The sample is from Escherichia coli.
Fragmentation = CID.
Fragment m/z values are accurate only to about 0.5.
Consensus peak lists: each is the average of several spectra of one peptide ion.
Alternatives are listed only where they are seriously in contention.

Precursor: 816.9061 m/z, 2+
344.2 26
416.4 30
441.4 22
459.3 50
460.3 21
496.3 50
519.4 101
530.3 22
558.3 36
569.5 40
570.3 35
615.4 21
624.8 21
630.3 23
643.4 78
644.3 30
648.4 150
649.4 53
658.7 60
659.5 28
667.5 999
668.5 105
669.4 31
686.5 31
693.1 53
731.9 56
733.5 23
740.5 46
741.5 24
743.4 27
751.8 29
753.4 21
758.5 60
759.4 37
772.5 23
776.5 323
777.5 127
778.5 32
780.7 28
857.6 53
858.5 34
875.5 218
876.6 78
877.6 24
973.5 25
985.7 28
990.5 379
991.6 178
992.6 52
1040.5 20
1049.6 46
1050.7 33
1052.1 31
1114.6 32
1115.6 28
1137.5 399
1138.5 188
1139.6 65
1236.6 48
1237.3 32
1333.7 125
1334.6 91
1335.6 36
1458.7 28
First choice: LGEPVFDVQECQIR, 99%
Mods: none; Formula: C71H113N19O23S; Theoretical neutral mass: 1631.7977 Da; Share of listed intensity explained: 76%; From protein: DNA-directed RNA polymerase subunit beta (rpoB, P0A8V2); Organism: Escherichia coli; Residues the ladder does not order: L1-G2, Q12-I13
Annotated peaks:
344.2 26 none
416.4 30 y3
441.4 22 none
459.3 50 none
460.3 21 none
496.3 50 b5
519.4 101 y4
530.3 22 none
558.3 36 none
569.5 40 y9^2
570.3 35 none
615.4 21 a6
624.8 21 none
630.3 23 y5-H2O
643.4 78 b6
644.3 30 b6 isotope
648.4 150 y5
649.4 53 y5 isotope
658.7 60 none
659.5 28 none
667.5 999 y11^2
668.5 105 none
669.4 31 none
686.5 31 none
693.1 53 none
731.9 56 y12^2
733.5 23 none
740.5 46 b7-H2O
741.5 24 b7-H2O isotope
743.4 27 none
751.8 29 none
753.4 21 none
758.5 60 none
759.4 37 none
772.5 23 none
776.5 323 y6
777.5 127 y6 isotope
778.5 32 none
780.7 28 none
857.6 53 none
858.5 34 none
875.5 218 y7
876.6 78 y7 isotope
877.6 24 none
973.5 25 y8-NH3
985.7 28 b9
990.5 379 y8
991.6 178 y8 isotope
992.6 52 none
1040.5 20 none
1049.6 46 none
1050.7 33 none
1052.1 31 none
1114.6 32 b10
1115.6 28 b10 isotope
1137.5 399 y9
1138.5 188 y9 isotope
1139.6 65 none
1236.6 48 y10
1237.3 32 none
1333.7 125 y11
1334.6 91 y11 isotope
1335.6 36 none
1458.7 28 b13